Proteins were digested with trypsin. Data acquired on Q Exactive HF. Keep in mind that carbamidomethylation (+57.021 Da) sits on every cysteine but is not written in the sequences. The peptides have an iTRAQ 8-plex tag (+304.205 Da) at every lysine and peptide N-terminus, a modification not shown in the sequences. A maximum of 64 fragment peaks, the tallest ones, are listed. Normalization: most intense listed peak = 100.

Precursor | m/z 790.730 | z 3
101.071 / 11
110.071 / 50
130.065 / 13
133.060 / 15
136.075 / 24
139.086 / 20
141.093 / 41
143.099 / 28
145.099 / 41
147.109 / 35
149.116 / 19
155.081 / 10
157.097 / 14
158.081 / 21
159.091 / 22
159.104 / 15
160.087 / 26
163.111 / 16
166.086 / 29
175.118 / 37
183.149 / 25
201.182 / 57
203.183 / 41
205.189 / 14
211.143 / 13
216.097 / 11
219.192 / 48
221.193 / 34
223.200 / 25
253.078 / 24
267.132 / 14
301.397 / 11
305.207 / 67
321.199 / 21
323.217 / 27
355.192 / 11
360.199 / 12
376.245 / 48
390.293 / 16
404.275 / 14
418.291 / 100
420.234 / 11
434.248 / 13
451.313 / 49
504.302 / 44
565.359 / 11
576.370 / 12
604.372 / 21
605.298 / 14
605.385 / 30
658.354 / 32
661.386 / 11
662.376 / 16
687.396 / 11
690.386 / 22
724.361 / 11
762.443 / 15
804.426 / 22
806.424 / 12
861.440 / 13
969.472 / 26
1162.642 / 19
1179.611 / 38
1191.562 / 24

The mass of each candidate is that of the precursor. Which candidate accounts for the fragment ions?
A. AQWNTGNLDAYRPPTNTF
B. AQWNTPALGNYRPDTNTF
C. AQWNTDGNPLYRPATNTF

C, AQWNTDGNPLYRPATNTF. A count of matched b and y ions gives 6 for A, 6 for B and 10 for C.

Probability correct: 0.99
Assigned peaks: 101.07 (imm. Q), 136.08 (imm. Y), 159.09 (imm. W), 166.09 (y1), 267.13 (y2), 376.25 (b1), 504.30 (b2), 690.39 (b3), 724.36 (y13-H2O++), 804.43 (b4), 806.42 (y7), 969.47 (y8), 1179.61 (y10), 1191.56 (b8)